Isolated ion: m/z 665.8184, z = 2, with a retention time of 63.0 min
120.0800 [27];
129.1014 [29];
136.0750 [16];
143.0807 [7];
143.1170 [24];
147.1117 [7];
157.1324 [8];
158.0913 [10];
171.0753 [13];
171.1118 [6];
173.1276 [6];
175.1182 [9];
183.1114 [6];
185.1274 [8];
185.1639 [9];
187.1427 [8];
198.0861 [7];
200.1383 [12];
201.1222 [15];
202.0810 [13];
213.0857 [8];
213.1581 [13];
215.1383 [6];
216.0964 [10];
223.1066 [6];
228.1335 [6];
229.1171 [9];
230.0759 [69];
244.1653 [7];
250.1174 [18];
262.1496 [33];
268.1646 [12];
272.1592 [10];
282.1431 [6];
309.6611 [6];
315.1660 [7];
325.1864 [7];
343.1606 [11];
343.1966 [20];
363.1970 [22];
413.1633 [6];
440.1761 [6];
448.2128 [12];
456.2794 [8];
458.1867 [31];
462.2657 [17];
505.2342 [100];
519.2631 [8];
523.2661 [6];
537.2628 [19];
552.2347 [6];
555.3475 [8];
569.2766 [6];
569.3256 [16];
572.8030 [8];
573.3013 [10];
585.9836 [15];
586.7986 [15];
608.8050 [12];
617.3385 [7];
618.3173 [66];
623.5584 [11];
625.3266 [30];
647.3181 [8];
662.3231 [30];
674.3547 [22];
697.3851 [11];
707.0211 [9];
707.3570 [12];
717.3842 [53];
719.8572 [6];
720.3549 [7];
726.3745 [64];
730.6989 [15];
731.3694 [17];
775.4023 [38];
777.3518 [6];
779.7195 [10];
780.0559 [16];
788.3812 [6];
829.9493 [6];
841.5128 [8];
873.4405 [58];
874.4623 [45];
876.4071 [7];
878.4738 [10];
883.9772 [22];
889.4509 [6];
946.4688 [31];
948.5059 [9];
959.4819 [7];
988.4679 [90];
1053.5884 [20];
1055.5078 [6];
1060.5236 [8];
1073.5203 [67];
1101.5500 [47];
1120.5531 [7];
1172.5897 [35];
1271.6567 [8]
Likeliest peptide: (cam)-GDLDFTYVTSR (moderate, 65%); alternatively GD(cam)LDFTYVTSR (very low, 5%)
Positional isomers that this scan does not fully resolve.
Precursor neutral mass: 1329.622 Da
Fragment ions for the first candidate: immonium F (120.0800) | immonium Y (136.0750) | y1-NH3 (158.0913) | y1 (175.1182) | a2 (202.0810) | b2 (230.0759) | y2 (262.1496) | a3 (315.1660) | b3 (343.1606) | y3 (363.1970) | b4-H2O (440.1761) | b4 (458.1867) | y4 (462.2657) | y5 (625.3266) | y6 (726.3745) | y7 (873.4405) | y8 (988.4679) | y9 (1101.5500)

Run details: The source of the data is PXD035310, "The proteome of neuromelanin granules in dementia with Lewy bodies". Species of origin: Homo sapiens. enzyme=trypsin. Acquired on Orbitrap Fusion Lumos with HCD.